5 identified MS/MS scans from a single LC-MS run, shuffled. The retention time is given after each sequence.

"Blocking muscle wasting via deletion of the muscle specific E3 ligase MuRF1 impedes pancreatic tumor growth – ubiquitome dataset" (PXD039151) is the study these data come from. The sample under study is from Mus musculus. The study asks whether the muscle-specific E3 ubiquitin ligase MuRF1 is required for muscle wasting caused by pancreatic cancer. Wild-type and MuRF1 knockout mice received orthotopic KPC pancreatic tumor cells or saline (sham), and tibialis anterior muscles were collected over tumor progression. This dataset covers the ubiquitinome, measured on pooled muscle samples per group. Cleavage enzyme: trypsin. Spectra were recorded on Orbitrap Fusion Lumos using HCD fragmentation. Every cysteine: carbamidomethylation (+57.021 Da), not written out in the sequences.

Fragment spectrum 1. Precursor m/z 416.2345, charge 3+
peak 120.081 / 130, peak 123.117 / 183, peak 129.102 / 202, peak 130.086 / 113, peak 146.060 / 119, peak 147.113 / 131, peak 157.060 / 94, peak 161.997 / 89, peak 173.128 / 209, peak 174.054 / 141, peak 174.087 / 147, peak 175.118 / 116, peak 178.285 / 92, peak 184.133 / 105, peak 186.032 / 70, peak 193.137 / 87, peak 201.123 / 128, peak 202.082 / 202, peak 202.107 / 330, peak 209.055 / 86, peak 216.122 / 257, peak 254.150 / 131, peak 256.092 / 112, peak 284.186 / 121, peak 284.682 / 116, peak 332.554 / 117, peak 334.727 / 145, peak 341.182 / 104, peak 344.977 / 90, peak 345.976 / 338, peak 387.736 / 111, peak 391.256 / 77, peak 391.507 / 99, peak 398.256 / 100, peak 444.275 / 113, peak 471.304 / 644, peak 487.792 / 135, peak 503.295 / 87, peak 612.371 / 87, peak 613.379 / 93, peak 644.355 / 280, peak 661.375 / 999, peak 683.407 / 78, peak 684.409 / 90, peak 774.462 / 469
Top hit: NSASLIW[+3.9949]ARPK
Est. probability: 0.90
Peaks accounted for: [(661.375, "y5"), (471.304, "y4"), (774.462, "y6"), (644.355, "y5-NH3"), (173.128, "int(SL-CO)"), (202.082, "b2"), (129.102, "y1-H2O"), (174.087, "a2"), (487.792, "y8^2+"), (147.113, "y1"), (201.123, "int(SL)"), (130.086, "y1-NH3"), (444.275, "y7^2+"), (256.092, "b3-NH3"), (387.736, "y6^2+")]
Recorded at 39.7 min

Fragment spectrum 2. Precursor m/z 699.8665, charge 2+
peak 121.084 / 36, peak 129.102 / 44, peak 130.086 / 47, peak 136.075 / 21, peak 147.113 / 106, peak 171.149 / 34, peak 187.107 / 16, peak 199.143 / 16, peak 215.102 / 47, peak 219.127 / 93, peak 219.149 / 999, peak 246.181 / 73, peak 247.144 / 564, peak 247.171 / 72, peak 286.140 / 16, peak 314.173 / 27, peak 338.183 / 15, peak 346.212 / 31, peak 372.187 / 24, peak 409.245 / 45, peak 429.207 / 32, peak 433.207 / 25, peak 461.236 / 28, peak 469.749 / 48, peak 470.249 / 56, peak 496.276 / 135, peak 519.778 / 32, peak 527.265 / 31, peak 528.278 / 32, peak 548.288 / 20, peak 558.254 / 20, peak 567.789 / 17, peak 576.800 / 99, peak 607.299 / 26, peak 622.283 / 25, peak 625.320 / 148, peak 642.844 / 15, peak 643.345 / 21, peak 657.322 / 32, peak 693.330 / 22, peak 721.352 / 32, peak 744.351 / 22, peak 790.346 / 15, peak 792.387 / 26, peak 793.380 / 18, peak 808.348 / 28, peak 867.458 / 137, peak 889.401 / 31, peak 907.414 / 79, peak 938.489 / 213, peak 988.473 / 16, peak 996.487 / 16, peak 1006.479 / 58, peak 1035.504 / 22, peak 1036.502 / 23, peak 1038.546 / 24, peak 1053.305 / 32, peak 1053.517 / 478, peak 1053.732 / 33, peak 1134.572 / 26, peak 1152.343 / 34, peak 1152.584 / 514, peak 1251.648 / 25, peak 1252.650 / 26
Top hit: FVVDAK[+114.0429]ESYVK
Est. probability: 0.99
Peaks accounted for: [(219.149, "a2"), (247.144, "b2"), (1152.584, "y9"), (1053.517, "y8"), (938.489, "y7"), (625.320, "y5"), (867.458, "y6"), (496.276, "y4"), (147.113, "y1"), (576.800, "y9^2+"), (246.181, "y2"), (470.249, "y7^2+ isotope"), (469.749, "y7^2+"), (215.102, "int(VD)"), (130.086, "y1-NH3"), (409.245, "y3"), (129.102, "y1-H2O"), (171.149, "int(VV-CO)"), (429.207, "int(DAK[+114.0429])"), (528.278, "int(VDAK[+114.0429])"), (346.212, "b3"), (527.265, "y8^2+"), (461.236, "b4"), (314.173, "int(VVD)"), (1134.572, "y9-H2O"), (1252.650, "y10 isotope"), (607.299, "y5-H2O"), (622.283, "int(K[+114.0429]ESY)"), (1251.648, "y10"), (372.187, "int(K[+114.0429]E)"), (1036.502, "y8-NH3"), (1035.504, "y8-H2O"), (136.075, "imm Y"), (558.254, "int(DAK[+114.0429]E)"), (567.789, "y9-H2O^2+"), (187.107, "int(VD-CO)"), (199.143, "int(VV)"), (286.140, "int(VDA)")]
Recorded at 45.3 min

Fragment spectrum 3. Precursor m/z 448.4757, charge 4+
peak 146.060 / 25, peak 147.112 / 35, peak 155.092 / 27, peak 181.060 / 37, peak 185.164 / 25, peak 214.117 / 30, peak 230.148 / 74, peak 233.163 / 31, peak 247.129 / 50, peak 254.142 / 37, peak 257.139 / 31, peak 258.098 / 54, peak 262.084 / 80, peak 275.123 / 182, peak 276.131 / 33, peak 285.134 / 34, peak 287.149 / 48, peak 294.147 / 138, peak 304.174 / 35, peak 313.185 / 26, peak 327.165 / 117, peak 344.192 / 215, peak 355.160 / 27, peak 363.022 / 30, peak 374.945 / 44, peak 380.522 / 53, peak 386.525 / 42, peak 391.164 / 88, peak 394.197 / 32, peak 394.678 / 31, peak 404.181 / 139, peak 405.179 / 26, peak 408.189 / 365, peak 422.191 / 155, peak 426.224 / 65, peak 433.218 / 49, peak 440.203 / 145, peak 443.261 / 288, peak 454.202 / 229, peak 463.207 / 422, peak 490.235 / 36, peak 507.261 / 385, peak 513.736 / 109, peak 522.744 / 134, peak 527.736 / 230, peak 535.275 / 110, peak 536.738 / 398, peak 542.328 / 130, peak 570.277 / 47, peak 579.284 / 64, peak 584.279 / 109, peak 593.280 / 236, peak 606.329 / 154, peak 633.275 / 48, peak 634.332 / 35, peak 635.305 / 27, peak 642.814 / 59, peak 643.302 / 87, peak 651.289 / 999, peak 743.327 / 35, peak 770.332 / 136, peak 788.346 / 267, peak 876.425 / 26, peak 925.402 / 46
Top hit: FREW[+31.9898]HHFLVVNM[+15.9949]K
Est. probability: 0.90
Peaks accounted for: [(651.289, "b4"), (463.207, "b6^2+"), (536.738, "b7^2+"), (507.261, "y4"), (408.189, "y3"), (443.261, "y4-CH4SO"), (788.346, "b5"), (593.280, "b8^2+"), (527.736, "b7-H2O^2+"), (454.202, "b6-H2O^2+"), (344.192, "y3-CH4SO"), (275.123, "int(HH)"), (422.191, "int(HHF)"), (606.329, "y5"), (294.147, "y2"), (770.332, "b5-H2O"), (542.328, "y5-CH4SO"), (535.275, "int(HHFL)"), (584.279, "b8-H2O^2+"), (391.164, "y3-NH3"), (262.084, "int(NM[+15.9949])"), (230.148, "y2-CH4SO"), (642.814, "b9^2+"), (247.129, "int(HH-CO)"), (433.218, "b3"), (633.275, "b4-H2O"), (287.149, "b2-NH3"), (925.402, "b6"), (490.235, "y4-NH3"), (304.174, "b2"), (147.112, "y1"), (285.134, "int(HF)"), (394.678, "b5^2+"), (257.139, "int(HF-CO)"), (214.117, "int(VN)"), (313.185, "int(VVN)")]
Recorded at 36.4 min

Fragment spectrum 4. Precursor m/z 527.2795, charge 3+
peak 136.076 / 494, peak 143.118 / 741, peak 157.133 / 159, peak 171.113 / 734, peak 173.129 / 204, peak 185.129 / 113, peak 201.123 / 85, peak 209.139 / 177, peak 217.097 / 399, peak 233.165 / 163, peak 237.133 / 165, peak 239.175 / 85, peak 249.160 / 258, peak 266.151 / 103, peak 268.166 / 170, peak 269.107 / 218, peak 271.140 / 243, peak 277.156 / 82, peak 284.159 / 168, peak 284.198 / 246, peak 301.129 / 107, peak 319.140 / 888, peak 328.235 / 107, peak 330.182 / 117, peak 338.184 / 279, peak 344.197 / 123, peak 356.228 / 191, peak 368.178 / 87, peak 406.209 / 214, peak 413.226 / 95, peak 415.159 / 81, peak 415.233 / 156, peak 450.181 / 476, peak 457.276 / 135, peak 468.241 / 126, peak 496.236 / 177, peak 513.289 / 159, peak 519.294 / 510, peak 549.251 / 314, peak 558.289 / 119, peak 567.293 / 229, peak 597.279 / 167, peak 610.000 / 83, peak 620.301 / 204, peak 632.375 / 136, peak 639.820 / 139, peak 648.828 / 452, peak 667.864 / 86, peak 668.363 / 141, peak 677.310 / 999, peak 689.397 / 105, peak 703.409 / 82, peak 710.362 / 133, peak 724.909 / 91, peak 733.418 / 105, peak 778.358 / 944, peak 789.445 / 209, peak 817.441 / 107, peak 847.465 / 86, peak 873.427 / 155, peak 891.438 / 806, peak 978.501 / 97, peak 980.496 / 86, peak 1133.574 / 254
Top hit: VAIYK[+114.0429]LTGAVMHY
Est. probability: 0.99
Peaks accounted for: [(677.310, "y6"), (778.358, "y7"), (319.140, "y2"), (891.438, "y8"), (143.118, "a2"), (171.113, "b2"), (519.294, "int(IYK[+114.0429])"), (136.076, "imm Y"), (450.181, "y3"), (648.828, "y10^2+"), (549.251, "y4"), (249.160, "int(IY-CO)"), (1133.574, "y9"), (284.198, "b3"), (567.293, "y9^2+"), (269.107, "int(MH)"), (406.209, "int(YK[+114.0429])"), (356.228, "int(K[+114.0429]L)"), (157.133, "int(AI-CO)"), (873.427, "y8-H2O"), (639.820, "y10-H2O^2+"), (632.375, "int(IYK[+114.0429]L)"), (457.276, "int(K[+114.0429]LT)"), (558.289, "y9-H2O^2+"), (185.129, "int(AI)"), (328.235, "int(K[+114.0429]L-CO)"), (301.129, "y2-H2O"), (689.397, "b5"), (368.178, "int(VMH)"), (277.156, "int(IY)")]
Recorded at 57.8 min

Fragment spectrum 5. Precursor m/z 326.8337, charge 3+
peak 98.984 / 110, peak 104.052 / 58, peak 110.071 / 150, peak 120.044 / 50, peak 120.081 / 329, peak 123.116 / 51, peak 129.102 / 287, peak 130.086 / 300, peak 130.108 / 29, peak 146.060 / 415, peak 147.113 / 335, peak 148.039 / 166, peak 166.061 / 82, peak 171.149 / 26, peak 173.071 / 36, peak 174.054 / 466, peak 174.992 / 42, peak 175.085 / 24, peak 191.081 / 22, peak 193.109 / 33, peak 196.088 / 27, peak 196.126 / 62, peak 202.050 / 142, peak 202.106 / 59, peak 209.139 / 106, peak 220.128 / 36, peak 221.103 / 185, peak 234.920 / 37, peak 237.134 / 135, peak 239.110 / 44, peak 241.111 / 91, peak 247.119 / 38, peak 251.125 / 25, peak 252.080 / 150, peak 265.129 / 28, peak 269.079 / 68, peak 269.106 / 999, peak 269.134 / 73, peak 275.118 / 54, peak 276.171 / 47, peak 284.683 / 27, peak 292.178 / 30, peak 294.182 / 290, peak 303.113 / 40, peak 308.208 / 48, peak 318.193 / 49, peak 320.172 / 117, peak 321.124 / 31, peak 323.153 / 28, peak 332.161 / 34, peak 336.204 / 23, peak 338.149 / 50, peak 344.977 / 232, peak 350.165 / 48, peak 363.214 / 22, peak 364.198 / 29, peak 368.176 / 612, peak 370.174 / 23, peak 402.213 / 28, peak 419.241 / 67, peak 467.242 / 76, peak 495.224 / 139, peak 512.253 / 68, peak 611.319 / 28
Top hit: MHVVW[+31.9898]FK
Est. probability: 0.90
Peaks accounted for: [(269.106, "b2"), (368.176, "b3"), (147.113, "y1"), (120.081, "imm F"), (130.086, "y1-NH3"), (294.182, "y2"), (129.102, "y1-H2O"), (110.071, "imm H"), (495.224, "y3-NH3"), (237.134, "int(HV)"), (209.139, "int(HV-CO)"), (241.111, "a2"), (467.242, "b4"), (512.253, "y3"), (104.052, "imm M"), (350.165, "b3-H2O"), (276.171, "y2-H2O"), (611.319, "y4"), (336.204, "int(HVV)")]
Recorded at 44.6 min